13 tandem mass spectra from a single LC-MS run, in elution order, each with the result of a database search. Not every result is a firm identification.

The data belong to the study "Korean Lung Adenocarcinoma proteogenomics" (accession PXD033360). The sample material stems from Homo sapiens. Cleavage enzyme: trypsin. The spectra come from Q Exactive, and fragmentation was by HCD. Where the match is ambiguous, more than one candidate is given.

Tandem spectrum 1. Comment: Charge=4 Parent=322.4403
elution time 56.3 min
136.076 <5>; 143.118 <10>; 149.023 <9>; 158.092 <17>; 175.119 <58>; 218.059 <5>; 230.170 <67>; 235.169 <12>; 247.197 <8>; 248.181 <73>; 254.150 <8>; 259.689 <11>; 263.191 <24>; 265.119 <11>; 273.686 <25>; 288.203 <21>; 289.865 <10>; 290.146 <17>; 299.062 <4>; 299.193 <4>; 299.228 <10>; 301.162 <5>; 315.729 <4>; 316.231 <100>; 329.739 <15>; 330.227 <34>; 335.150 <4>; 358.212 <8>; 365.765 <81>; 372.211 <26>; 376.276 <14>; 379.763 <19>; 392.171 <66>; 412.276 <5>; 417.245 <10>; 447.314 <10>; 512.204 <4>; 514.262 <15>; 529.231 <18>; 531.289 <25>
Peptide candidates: no confident match

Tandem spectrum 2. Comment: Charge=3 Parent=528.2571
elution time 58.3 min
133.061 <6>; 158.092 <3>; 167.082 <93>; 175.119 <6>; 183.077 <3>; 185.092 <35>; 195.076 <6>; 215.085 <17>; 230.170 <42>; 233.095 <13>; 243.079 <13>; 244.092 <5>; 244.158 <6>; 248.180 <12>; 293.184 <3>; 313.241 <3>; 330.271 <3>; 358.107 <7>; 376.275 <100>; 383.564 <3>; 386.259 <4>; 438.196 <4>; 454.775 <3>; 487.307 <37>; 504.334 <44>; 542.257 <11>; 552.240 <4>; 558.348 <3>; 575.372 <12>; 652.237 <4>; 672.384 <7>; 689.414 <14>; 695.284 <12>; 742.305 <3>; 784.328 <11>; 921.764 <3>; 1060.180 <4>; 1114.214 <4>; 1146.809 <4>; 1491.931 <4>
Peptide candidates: no peptide assigned

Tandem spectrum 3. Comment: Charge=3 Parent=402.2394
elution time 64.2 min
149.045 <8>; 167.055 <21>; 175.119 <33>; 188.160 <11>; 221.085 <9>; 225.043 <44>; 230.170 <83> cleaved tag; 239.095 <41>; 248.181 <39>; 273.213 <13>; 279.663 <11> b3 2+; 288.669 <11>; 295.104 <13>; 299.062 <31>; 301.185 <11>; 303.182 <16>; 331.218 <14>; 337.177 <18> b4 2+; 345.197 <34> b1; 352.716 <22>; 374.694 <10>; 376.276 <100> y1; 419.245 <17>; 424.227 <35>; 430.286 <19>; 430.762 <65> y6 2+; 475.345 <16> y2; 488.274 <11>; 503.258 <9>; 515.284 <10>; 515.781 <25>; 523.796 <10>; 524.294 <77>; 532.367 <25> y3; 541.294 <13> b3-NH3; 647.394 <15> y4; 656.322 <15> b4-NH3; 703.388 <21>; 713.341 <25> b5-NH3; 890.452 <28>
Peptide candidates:
1) [TMT6plex]-DGRDGVK[TMT6plex] (90%)
Calculated monoisotopic mass: 1203.6977 Da
Bond coverage: 5 of 6
Order not fixed by the main ion series: G2-R3

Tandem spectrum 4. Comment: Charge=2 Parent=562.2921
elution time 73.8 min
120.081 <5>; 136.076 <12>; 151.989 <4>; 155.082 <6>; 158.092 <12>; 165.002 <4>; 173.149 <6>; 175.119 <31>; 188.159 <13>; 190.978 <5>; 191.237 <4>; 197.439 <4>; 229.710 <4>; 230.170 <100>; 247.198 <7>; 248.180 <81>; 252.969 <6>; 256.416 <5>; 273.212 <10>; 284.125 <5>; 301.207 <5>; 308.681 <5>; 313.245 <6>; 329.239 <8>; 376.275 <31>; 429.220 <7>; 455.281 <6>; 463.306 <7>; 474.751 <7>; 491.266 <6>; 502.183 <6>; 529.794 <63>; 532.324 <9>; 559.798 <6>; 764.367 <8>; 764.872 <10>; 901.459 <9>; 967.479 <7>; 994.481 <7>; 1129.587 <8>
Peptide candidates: no reliable match

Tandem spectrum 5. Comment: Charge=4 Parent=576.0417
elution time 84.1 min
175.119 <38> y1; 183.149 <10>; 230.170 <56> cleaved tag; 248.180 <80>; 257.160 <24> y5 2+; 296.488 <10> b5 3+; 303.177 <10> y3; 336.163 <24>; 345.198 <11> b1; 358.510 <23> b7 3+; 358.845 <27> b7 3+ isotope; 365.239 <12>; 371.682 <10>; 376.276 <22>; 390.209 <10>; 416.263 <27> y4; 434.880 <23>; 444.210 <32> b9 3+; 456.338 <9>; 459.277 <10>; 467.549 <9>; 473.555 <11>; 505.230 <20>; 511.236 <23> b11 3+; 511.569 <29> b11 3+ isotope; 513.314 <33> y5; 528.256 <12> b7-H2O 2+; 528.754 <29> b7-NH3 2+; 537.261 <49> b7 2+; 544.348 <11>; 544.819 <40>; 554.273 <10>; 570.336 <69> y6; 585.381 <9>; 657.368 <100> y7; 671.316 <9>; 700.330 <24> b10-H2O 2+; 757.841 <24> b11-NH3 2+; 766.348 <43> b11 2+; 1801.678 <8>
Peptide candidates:
1) [TMT6plex]-DRDRDADQESNISGPLAGR (95%)
Calculated monoisotopic mass: 2300.1308 Da
Bond coverage: 11 of 18
Order not fixed by the main ion series: R2-D5, A6-D7, Q8-E9, S10-N11, A17-G18

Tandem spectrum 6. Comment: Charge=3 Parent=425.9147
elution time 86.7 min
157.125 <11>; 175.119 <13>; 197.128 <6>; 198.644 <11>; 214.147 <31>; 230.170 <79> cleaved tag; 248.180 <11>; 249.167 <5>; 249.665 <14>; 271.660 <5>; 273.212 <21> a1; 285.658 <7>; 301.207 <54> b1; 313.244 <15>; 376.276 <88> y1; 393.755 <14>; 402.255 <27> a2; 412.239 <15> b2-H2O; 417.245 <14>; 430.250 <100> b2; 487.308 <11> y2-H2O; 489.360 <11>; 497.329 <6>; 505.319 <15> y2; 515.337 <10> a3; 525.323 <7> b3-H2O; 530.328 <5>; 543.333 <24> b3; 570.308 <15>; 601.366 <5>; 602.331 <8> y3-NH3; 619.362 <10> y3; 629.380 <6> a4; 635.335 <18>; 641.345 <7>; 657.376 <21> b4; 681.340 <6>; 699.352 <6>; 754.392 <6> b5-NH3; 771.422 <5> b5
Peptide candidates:
1) [TMT6plex]-AELNNEK[TMT6plex] (95%)
Calculated monoisotopic mass: 1274.7236 Da
Bond coverage: 6 of 6
Order not fixed by the main ion series: none

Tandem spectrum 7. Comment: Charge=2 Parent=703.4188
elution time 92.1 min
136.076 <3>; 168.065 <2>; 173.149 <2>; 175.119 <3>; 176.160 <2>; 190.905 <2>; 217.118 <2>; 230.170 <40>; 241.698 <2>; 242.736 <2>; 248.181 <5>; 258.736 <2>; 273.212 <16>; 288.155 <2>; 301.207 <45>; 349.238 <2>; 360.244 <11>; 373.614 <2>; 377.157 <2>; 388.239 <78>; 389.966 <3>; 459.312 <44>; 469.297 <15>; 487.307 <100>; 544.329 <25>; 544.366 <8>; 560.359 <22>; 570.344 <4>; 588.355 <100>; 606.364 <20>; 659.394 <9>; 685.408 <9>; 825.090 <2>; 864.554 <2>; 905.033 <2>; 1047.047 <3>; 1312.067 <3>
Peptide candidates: no confident match

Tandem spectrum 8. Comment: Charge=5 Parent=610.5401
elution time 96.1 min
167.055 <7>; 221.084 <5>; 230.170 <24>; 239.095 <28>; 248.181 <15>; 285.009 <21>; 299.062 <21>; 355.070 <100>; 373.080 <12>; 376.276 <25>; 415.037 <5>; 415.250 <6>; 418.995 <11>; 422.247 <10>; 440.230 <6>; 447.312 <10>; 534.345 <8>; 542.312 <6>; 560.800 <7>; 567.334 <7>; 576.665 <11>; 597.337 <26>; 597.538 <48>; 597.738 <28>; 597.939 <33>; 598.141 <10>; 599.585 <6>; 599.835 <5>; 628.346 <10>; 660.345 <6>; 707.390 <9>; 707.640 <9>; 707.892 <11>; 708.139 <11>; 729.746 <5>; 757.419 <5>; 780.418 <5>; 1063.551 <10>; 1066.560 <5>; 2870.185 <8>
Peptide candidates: no confident match

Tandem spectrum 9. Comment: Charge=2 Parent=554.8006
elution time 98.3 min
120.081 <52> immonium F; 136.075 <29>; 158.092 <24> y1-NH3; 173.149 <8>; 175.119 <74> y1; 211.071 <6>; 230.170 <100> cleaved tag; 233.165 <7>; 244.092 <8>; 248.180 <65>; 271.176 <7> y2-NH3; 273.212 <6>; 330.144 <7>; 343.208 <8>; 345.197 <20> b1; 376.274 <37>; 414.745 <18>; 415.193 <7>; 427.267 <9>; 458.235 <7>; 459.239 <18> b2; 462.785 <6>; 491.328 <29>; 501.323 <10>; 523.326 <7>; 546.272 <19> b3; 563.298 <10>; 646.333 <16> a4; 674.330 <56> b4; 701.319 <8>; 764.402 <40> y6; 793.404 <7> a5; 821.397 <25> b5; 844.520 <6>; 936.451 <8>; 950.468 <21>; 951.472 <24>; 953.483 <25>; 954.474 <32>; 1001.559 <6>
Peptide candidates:
1) [TMT6plex]-DNSQFLR (85%)
Calculated monoisotopic mass: 1107.5876 Da
Bond coverage: 6 of 6
Order not fixed by the main ion series: none

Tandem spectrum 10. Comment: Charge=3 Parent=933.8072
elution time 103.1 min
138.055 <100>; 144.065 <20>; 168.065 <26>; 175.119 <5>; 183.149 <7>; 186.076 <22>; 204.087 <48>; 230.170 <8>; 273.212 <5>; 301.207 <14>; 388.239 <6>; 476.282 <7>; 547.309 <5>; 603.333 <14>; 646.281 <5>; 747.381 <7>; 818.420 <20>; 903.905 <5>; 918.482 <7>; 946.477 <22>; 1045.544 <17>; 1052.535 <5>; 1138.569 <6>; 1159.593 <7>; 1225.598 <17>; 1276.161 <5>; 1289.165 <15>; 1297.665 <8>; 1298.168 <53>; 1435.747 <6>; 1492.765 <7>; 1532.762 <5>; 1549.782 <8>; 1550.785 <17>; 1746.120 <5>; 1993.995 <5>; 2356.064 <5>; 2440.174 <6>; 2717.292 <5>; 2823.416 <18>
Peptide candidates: no confident match

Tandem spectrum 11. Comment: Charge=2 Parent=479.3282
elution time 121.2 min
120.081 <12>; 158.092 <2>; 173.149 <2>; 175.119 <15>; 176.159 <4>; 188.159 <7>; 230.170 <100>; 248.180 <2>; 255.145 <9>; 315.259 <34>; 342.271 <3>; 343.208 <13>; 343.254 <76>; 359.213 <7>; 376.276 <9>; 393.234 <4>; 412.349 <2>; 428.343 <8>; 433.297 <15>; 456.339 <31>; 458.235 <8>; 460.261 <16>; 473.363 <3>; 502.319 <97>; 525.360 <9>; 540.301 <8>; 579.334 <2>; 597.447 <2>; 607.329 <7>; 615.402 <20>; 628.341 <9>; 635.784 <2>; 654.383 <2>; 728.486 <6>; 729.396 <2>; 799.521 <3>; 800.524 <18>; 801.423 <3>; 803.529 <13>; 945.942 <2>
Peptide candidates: no peptide assigned

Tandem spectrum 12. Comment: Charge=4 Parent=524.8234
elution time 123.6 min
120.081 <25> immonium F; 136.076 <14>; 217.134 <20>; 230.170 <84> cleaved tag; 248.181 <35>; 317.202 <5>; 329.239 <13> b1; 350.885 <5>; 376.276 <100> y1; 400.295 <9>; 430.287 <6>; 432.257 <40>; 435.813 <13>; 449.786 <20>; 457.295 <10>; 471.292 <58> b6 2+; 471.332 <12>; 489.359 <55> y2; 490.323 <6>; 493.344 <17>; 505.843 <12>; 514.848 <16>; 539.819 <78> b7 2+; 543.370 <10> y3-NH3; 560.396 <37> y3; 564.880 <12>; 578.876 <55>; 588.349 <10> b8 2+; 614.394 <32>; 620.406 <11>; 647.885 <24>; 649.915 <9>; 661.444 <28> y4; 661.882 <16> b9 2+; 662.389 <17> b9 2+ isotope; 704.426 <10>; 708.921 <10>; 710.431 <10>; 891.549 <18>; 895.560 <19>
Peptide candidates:
1) [TMT6plex]-VLQNTRHPFLTALK[TMT6plex] (99%)
Calculated monoisotopic mass: 2095.2672 Da
Bond coverage: 9 of 13
Order not fixed by the main ion series: L2-R6

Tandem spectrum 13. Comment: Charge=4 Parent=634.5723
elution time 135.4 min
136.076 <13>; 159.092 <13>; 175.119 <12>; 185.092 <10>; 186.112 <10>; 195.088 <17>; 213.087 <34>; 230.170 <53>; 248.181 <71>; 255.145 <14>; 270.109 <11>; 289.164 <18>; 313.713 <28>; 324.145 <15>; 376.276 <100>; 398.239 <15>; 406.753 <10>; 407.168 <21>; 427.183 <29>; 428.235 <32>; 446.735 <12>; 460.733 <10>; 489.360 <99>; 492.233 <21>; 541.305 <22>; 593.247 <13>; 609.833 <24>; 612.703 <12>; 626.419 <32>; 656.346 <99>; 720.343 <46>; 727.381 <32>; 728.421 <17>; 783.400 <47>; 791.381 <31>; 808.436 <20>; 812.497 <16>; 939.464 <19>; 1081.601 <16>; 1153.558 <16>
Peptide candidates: no confident match